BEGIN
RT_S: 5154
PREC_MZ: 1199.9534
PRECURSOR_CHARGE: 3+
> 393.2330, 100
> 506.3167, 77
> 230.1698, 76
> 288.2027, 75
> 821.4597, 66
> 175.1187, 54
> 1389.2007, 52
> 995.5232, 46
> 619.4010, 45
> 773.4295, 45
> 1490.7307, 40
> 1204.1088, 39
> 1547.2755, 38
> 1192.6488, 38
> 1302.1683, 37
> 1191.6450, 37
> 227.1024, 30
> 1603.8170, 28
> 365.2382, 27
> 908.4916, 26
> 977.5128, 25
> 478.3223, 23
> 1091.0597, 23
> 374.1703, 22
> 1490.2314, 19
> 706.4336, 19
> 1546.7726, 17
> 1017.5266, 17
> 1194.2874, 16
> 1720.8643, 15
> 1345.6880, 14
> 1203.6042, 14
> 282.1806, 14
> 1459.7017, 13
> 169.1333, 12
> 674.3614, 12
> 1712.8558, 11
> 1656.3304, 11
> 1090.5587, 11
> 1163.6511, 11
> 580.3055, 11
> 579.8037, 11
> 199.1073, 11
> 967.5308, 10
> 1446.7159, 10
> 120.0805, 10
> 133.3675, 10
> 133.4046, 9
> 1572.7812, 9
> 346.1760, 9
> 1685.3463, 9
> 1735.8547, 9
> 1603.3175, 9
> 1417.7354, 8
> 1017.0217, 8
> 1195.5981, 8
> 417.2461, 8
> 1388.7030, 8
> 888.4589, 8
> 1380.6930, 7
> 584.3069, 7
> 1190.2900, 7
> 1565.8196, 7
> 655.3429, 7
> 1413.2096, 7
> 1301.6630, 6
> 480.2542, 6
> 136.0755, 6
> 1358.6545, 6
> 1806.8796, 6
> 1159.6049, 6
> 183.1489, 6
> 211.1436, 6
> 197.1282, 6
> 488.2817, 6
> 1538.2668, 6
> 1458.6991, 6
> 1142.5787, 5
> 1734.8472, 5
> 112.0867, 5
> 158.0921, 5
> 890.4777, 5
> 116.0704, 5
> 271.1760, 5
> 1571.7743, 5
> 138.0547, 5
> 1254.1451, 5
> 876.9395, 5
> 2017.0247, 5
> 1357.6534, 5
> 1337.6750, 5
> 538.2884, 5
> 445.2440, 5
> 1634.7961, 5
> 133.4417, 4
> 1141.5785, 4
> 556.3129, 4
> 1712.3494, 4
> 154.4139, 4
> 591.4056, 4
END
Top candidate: none found

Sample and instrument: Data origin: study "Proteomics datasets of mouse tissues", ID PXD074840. Species sampled: Mus musculus. Recorded for this sample: strain: C57BL/6N; sex: male and female mixed in TMT set. The peptides come from proteins digested with trypsin. Instrument used: Orbitrap Exploris 240. Fragmentation used: HCD.